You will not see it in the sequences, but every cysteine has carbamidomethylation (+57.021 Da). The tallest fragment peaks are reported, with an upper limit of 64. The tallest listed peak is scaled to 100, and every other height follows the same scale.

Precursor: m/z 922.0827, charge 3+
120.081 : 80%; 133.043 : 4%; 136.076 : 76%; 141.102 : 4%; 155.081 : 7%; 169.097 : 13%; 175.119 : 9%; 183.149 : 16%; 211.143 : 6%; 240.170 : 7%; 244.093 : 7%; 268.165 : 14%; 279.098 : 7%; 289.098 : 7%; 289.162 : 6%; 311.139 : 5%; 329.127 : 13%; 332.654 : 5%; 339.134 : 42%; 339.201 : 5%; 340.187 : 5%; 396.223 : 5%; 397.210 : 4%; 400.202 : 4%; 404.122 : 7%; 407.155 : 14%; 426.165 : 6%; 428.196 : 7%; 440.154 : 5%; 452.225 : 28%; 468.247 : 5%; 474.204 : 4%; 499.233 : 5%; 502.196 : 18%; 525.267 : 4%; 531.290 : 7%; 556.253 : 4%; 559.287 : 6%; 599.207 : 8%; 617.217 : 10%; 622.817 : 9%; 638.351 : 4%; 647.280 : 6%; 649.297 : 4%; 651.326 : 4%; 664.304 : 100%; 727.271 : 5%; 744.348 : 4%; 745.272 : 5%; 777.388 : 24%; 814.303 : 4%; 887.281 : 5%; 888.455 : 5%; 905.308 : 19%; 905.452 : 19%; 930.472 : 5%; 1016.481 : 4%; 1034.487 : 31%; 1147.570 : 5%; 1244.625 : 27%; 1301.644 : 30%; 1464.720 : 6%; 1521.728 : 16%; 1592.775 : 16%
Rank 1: (+27.99)-YFYDQCPAVAGYGPIEQLPDYNR [85%]
Modified residues: formylation on the N-terminus; Formula: C126H174N30O39S; Calculated mass: 2763.2275 Da; Precursor mass error: -0.5 ppm; Backbone bonds with an ion: 17 of 22; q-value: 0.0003; From protein: Cytochrome b-c1 complex subunit 1, mitochondrial (Uqcrc1, Q9CZ13); Location: 448-470; Taxon: Mus musculus; Neutral mass: 2763.226 Da; Residues whose order the peaks leave open: Y1-F2, Q5-C6, P7-V9, P19-D20
Annotated peaks: y1 = 175.119, y2 = 289.162, y3 = 452.225, y5 = 664.304, y5 2+ = 332.654, y6 = 777.388, y7 = 905.452, y8 = 1034.487, y9 = 1147.570, y10 = 1244.625, y10 2+ = 622.817, y11 = 1301.644, y11 2+ = 651.326, y12 = 1464.720, y13 = 1521.728, y14 = 1592.775, y17 2+ = 930.472, b2 = 339.134, b3 = 502.196, b4 = 617.217, b6 = 905.308, y5-NH3 = 647.280, y8-H2O = 1016.481, b4-H2O = 599.207, b5-H2O = 727.271, a2 = 311.139, a3 = 474.204, int. PA-CO = 141.102, int. GP = 155.081, int. PA = 169.097, int. PI-CO = 183.149, int. PI = 211.143, int. DQ = 244.093, int. PAV = 268.165, int. YD = 279.098, int. QC = 289.098, int. CPA = 329.127, int. QLP = 339.201, int. PIE = 340.187, int. PAVAG = 396.223, int. GPIE = 397.210, int. DQC = 404.122, int. YDQ = 407.155, int. FYD = 426.165, int. CPAV = 428.196, int. PIEQ = 468.247, int. PAVAGY = 559.287, imm(F) = 120.081, imm(C(cam)) = 133.043, imm(Y) = 136.076

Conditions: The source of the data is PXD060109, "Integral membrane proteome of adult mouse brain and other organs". Organism of origin: Mus musculus. Recorded for this sample: genotype: wild type; material: heart; extract: integral membrane fraction (carbonate-extracted); time: adult. The digest was prepared with trypsin.